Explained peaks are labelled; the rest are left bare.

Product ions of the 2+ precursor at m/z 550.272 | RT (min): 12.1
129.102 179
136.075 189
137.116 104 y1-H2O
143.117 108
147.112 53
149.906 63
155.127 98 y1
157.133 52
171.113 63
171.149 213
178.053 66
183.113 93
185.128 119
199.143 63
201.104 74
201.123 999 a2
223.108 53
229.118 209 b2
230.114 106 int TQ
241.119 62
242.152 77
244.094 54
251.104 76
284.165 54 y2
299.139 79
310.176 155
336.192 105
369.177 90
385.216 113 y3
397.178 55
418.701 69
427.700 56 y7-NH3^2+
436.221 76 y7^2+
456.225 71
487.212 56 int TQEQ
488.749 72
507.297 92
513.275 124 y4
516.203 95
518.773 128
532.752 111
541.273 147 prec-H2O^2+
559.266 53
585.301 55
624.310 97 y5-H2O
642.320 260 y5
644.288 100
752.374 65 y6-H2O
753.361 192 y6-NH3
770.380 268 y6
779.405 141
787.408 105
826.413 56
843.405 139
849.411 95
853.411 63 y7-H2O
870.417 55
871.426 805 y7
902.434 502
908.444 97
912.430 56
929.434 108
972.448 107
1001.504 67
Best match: DLTQEQTEK(+8.01)
Posterior probability: 0.99
Also possible: none in contention
Elemental formula: C38[13C]6H74N10[15N]2O20
Calculated monoisotopic mass: 1098.5284 Da
Intensity explained: 46%
Bond coverage: 7 of 8
Protein's organism: Homo sapiens
Precursor neutral mass: 1098.529 Da
Order not shown by the fragments: D1-L2

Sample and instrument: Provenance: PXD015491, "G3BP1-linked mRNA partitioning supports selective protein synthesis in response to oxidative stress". The specimen is from Homo sapiens. The study asks how the stress granule nucleator G3BP1 partitions mRNAs and proteins under arsenite-induced oxidative stress in prostate cancer PC-3 cells. For proteomics, APEX proximity labelling compared heavy SILAC cells expressing APEX-G3BP1 with light SILAC cells expressing empty APEX vector, with or without arsenite. Biotinylated proteins were pulled down with streptavidin and the light and heavy samples were mixed per run. Conditions of this sample: strain: PC-3; material: cells; extract: streptavidin pull-down of APEX-biotinylated proteins; silac mix: light empty-vector APEX control and heavy APEX-G3BP1. The protease used was trypsin. Measured on Orbitrap Fusion Lumos (HCD).